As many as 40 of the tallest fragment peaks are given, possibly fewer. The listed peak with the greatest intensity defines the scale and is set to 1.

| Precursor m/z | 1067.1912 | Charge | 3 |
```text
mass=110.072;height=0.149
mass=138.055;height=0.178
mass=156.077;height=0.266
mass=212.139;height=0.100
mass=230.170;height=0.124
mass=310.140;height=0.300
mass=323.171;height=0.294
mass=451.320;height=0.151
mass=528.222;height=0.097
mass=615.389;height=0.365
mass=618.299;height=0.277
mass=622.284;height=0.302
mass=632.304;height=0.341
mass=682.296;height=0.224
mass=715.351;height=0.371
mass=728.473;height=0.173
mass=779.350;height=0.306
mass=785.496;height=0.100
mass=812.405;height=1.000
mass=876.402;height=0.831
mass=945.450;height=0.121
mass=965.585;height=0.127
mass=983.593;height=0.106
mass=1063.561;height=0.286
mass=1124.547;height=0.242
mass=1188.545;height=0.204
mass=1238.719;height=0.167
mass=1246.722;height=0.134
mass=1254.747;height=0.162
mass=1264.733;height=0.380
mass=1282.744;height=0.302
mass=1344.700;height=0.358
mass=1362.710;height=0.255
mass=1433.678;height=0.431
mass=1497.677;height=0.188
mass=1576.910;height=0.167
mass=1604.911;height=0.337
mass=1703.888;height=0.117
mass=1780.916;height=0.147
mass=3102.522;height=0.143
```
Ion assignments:
- 156.077: y(1) +H
- 528.222: y(4) +PM[+15.9949]Q
- 682.296: y(6) +PG
- 779.350: y(7) +P
- 876.402: y(8) +P
- 1188.545: y(11) +PSQ
- 1497.677: y(14) +PPD
- 618.299: y(6)-CH4SO
- 715.351: y(7)-CH4SO
- 812.405: y(8)-CH4SO
- 1124.547: y(11)-CH4SO
- 1433.678: y(14)-CH4SO
- 615.389: b(3)-H3PO4
- 728.473: b(4)-H3PO4
- 785.496: b(5)-H3PO4
- 983.593: b(7)-H3PO4
- 1063.561: b(7)-H2O
- 1282.744: b(10)-H3PO4
- 1362.710: b(10)-H2O
- 1604.911: b(13)-H3PO4
- 310.140: int. PPD
- 323.171: int. PPQ
- 622.284: int. PPDPSQ
- 632.304: int. PPQPPD
- 110.072: imm H
Ranked matches:
* [+304.2071]-RAT[+79.9663]LGPTPTTPPQPPDPSQPPPGPM[+15.9949]QH - 0.85
* [+304.2071]-RATLGPT[+79.9663]PTTPPQPPDPSQPPPGPM[+15.9949]QH - 0.05
These differ only in where the modification sits.
PTMs: a TMTpro tag on the N-terminus, phosphorylation on T3 and oxidation on M25 | Chemical formula: C131[13C]7H217N36[15N]2O45PS | Calculated mass: 3198.5494 Da | Mass error: +0.7 ppm | Bonds covered: 7 of 26 | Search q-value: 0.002 | Protein's organism: Homo sapiens | Order not fixed by the main ion series: R1-Q13, P14-D16, P17-Q19, P22-G23, P24-Q26

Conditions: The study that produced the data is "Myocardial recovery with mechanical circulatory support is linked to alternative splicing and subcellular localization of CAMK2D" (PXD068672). Source organism: Homo sapiens. Recorded for this sample: material: left ventricular myocardium. Digestion was done with trypsin. The peptides were measured on Q Exactive HF-X. These are deconvoluted peaks, so an ion of higher charge, the precursor included, can appear at its 1+ m/z.